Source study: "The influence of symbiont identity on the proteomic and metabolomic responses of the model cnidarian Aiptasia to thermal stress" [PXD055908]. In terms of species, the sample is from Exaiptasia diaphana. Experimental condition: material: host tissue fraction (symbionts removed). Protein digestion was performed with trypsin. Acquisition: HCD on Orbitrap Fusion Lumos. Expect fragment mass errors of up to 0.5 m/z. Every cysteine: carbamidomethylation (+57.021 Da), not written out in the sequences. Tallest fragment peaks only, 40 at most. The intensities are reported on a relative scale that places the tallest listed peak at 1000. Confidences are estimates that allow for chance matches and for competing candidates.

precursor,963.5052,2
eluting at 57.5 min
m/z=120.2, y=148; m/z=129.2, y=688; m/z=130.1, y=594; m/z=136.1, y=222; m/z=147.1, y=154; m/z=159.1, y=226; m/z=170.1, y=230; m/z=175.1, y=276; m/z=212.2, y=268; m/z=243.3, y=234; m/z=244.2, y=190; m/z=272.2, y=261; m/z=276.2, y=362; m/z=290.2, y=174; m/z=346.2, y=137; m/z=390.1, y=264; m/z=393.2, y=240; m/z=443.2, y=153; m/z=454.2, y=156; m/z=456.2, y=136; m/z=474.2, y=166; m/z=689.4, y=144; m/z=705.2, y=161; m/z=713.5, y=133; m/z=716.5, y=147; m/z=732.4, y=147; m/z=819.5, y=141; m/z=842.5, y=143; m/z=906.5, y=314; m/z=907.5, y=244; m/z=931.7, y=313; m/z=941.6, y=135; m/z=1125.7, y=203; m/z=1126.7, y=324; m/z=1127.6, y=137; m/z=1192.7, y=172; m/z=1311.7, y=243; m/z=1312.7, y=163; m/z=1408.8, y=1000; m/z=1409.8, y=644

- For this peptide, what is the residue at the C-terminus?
  Arginine (R)

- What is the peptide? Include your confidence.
  1. LEM[+15.9949]KPGEALVEYYLVR	99%

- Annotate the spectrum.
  [(136.1, "immonium Y"), (175.1, "y1+"), (243.3, "b2+"), (390.1, "b3+"), (705.2, "y12++"), (713.5, "y5+"), (842.5, "y6+"), (941.6, "y7+"), (1125.7, "y9+"), (1311.7, "y11+"), (1312.7, "y11+ isotope"), (1408.8, "y12+"), (1409.8, "y12+ isotope")]

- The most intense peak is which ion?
  mz=1408.8; ion=y12+; description=the last 12 residues (PGEALVEYYLVR), charge 1+

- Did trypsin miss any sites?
  No.